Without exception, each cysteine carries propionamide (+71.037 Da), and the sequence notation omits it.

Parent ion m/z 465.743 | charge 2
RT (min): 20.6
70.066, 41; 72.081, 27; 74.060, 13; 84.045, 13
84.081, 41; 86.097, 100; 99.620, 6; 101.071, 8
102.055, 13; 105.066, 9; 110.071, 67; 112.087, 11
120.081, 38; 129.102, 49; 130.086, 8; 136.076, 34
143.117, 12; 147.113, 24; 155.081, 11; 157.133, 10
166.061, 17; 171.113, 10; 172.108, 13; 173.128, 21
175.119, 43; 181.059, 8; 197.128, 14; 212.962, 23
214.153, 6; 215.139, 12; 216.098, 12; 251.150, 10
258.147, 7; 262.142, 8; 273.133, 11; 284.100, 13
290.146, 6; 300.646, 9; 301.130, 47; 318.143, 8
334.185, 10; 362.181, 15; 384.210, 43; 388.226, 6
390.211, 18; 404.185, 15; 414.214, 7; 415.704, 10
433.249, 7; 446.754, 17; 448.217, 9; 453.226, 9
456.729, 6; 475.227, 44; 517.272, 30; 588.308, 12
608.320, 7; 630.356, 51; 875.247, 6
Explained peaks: 175.119 y1, 388.226 y3, 517.272 y4, 630.356 y5, 384.210 y6²⁺, 301.130 b2, 414.214 b3, 273.133 a2, 251.150 internal-HI, 72.081 imm. V, 84.045 imm. E-H2O, 86.097 imm. L/I, 102.055 imm. E, 110.071 imm. H, 112.087 imm. R-NH3, 136.076 imm. Y
ID: YHIEVNR (98%)
Modifications: none; Formula: C41H63N13O12; Intensity explained: 44%; Bond coverage: 5 of 6; Protein match: 116 kDa U5 small nuclear ribonucleoprotein component (EFTUD2, A4FUD3); Residues: 537-543; Organism: Bos taurus; Measured neutral mass: 929.471 Da

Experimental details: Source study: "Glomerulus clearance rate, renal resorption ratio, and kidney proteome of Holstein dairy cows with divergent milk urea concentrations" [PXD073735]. Species of origin: Bos taurus. Experimental condition: strain: German Holstein; material: kidney cortex and medulla; medium: total mixed ration, 15% crude protein. Proteins were subjected to digestion with trypsin. Measurements were performed with Q Exactive HF as the instrument.